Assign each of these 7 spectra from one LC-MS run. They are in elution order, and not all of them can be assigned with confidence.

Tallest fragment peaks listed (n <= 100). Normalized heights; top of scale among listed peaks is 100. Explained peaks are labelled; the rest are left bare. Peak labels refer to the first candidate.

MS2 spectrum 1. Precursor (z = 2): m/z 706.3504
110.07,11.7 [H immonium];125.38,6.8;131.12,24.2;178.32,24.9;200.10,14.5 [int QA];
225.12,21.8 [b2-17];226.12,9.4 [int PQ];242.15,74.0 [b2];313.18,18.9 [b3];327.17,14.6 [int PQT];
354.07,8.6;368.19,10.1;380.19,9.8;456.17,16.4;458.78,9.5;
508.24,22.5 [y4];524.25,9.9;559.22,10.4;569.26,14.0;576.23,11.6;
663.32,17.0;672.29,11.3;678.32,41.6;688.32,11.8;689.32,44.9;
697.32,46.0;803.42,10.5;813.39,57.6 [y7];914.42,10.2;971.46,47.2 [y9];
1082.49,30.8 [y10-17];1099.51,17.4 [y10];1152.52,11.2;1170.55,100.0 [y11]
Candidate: LQAQGTPAHPQTY
Confidence: 90%
Mods: none; Specificity: one end was not made by the enzyme; Residues whose order the peaks leave open: L1-Q2, G5-T6, P7-H9, P10-Y13

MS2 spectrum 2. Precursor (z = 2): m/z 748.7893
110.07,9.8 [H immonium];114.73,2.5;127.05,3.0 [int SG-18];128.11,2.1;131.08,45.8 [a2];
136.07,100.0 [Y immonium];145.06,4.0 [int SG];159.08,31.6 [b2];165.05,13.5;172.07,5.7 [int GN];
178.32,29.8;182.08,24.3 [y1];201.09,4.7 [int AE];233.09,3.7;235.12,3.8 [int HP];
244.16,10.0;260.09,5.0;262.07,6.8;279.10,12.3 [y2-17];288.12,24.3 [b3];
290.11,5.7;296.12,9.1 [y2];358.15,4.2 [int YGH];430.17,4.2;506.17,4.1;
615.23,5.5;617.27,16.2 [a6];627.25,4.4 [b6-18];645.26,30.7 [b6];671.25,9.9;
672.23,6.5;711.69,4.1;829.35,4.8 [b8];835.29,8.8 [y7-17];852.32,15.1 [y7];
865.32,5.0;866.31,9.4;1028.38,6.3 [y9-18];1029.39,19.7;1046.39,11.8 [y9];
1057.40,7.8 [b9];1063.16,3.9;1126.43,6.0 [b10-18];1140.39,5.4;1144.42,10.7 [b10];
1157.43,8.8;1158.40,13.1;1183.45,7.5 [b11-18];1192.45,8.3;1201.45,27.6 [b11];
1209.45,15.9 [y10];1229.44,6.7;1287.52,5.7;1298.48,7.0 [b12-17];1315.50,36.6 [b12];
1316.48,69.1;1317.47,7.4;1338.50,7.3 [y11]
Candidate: SAEYGHPSC[Nethylmaleimide]SGNY
Confidence: 99%
Mods: N-ethylmaleimide on C9; Specificity: one end was not made by the enzyme; Residues whose order the peaks leave open: S1-A2, G5-H6, P7-S8

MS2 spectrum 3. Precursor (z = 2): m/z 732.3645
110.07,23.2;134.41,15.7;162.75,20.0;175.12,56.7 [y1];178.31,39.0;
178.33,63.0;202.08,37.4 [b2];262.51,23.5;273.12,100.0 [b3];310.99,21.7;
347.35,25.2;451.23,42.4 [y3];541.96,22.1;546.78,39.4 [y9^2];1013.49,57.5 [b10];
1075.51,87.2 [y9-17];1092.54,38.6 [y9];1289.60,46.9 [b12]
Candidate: SNAVPSSVRDFER
Confidence: 90%
Mods: none; Source protein: 60Kd inner membrane protein-domain containing protein (FGENESH: predicted gene_13.25, A0A0K3CL17); Specificity: one end was not made by the enzyme; Residues whose order the peaks leave open: S1-N2, P5-D10, F11-E12

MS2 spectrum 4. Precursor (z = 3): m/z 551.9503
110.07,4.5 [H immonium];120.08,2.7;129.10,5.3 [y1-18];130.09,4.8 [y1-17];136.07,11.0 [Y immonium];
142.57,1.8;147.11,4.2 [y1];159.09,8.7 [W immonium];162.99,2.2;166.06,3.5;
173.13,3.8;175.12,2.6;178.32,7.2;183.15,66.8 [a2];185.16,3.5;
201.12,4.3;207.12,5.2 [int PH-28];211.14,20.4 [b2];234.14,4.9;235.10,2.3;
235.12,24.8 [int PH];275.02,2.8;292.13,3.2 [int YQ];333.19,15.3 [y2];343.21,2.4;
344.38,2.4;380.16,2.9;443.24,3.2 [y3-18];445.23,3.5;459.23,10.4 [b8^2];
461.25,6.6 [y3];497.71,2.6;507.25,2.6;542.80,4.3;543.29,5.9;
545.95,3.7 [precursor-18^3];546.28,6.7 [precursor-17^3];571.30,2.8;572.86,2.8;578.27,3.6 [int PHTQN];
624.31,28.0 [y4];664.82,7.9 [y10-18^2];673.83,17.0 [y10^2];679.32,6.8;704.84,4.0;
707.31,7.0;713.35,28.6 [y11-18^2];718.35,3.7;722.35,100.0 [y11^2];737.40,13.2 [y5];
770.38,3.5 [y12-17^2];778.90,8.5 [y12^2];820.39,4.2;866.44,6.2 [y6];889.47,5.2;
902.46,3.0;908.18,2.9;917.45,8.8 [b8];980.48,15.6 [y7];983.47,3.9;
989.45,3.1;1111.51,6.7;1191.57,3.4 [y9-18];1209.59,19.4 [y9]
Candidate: PIPHTQNEIYQWK
Confidence: 99%
Mods: none; Residues whose order the peaks leave open: T5-Q6

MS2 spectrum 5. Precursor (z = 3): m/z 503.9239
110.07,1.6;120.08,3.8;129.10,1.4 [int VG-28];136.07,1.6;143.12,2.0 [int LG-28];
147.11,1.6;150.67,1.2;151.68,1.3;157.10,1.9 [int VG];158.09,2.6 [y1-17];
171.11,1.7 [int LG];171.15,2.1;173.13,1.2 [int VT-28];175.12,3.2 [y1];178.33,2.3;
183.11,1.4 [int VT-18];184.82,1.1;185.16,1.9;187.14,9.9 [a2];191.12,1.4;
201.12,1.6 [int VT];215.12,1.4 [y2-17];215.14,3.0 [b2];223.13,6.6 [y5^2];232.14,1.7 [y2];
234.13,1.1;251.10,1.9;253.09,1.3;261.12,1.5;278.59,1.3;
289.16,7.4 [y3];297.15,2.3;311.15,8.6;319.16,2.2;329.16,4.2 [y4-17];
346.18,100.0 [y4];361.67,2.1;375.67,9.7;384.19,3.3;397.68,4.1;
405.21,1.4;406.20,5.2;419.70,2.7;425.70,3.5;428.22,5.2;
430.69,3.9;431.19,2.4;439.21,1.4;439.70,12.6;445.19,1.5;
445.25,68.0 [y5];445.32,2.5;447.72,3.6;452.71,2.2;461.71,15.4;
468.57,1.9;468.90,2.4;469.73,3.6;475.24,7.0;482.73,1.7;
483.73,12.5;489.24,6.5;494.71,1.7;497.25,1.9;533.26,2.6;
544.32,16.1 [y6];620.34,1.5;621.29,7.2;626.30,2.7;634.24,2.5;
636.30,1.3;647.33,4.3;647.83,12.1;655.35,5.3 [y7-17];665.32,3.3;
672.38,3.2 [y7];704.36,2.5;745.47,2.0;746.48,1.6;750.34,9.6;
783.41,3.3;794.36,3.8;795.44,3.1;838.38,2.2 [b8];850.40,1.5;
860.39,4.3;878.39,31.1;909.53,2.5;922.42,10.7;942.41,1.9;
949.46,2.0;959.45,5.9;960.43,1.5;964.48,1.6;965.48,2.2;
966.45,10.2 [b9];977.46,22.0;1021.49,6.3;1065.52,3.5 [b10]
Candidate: TLGNVTVEQVVGGGR and an aluminium ion in place of three protons (+23.958 Da), position not fixed by the fragments
Confidence: 90%

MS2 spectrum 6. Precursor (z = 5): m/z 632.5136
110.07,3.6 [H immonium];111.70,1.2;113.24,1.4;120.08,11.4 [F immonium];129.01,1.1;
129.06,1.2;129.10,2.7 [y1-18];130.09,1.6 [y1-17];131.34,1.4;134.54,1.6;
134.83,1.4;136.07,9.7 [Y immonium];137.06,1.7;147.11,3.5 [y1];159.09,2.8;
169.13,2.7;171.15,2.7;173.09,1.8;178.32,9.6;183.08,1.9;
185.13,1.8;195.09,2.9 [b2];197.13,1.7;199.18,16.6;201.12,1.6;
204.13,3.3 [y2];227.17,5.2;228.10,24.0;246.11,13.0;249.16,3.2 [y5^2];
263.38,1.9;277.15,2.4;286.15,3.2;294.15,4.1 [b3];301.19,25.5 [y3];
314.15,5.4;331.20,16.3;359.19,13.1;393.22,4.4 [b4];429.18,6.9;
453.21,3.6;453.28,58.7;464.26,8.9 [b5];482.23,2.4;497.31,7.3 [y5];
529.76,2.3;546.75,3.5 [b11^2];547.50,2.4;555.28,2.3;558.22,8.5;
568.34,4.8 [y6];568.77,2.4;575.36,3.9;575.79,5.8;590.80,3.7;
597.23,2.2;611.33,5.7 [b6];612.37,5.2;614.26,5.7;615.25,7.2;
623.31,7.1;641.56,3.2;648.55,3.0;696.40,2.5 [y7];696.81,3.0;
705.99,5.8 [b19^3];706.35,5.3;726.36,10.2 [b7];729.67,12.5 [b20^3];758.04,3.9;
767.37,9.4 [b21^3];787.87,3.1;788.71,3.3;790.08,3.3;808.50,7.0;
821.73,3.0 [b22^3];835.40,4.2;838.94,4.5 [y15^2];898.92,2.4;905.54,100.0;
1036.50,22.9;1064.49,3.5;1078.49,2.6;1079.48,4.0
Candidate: HGVVAFDPT[Dehydrated]GEQFDPNRHEALYQAPVPGK
Confidence: 45%
Alternatives: HGVVAFDPTGE[Dehydrated]QFDPNRHEALYQAPVPGK (20%); HGVVAFDPTGEQFD[Dehydrated]PNRHEALYQAPVPGK (15%); anything else (20%)

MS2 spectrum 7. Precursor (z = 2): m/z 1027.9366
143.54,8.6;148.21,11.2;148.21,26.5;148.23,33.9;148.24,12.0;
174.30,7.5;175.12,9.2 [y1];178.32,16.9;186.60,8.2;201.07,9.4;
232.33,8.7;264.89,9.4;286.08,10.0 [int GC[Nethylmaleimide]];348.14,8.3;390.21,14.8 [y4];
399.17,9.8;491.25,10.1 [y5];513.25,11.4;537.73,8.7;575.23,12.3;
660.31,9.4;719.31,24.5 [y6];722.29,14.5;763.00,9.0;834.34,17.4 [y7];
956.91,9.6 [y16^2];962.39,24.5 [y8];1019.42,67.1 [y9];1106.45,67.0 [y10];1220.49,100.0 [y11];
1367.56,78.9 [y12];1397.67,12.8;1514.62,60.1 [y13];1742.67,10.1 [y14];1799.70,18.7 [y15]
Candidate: AALGC[Nethylmaleimide]FFNSGQDC[Nethylmaleimide]TAGSR
Confidence: 99%
Mods: N-ethylmaleimide on C5 and N-ethylmaleimide on C13; Specificity: one end was not made by the enzyme; Residues whose order the peaks leave open: A15-S17

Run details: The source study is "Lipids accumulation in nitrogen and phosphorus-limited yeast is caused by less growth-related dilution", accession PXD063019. Organisms in this study: Yarrowia lipolytica and Rhodotorula toruloides. Recorded for this sample: strain: IFO0880; material: cells; method: label-free data-dependent acquisition, Orbitrap Fusion Lumos. Enzyme used for proteolysis: trypsin. Peptides were fragmented with HCD.